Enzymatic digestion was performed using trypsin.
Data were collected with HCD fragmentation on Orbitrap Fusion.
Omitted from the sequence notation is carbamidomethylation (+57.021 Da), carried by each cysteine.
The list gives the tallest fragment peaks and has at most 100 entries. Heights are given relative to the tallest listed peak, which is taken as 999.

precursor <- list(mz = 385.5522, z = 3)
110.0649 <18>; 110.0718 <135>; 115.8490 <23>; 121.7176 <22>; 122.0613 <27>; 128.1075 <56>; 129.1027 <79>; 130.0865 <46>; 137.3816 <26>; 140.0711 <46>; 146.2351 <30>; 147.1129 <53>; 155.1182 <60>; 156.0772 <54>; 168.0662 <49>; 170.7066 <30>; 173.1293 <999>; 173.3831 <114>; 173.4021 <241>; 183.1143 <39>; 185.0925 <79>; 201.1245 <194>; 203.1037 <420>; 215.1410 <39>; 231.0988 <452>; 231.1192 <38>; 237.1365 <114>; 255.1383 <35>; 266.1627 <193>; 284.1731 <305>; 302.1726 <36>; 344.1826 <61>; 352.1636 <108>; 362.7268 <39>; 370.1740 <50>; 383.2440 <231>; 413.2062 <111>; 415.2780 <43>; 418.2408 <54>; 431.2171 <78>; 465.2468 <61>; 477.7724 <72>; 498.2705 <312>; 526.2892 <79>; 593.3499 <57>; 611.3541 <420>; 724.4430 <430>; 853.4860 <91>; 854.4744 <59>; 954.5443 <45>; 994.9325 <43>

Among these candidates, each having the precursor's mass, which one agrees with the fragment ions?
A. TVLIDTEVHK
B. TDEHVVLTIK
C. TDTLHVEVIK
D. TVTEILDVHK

Which one? D, TVTEILDVHK. Matched b and y ions stand at 6 for A, 1 for B, 4 for C and 13 for D.

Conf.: 99%
Peak assignments:
a2+ 173.13
int TE 231.10
y6+ 724.44
int TE-CO 203.10
y5+ 611.35
y4+ 498.27
y2+ 284.17
y3+ 383.24
b2+ 201.12
y2-H2O+ 266.16
imm(H) 110.07
int VH 237.14
b4-H2O+ 413.21
int DVH 352.16
y7+ 853.49
y1-H2O+ 129.10
b5-H2O+ 526.29
b4+ 431.22
y8++ 477.77
int LDVH 465.25
int TEI 344.18
y5-H2O+ 593.35
y7-H2O++ 418.24
y1+ 147.11
y1-NH3+ 130.09
y8+ 954.54
y6++ 362.73
b2-H2O+ 183.11
b3+ 302.17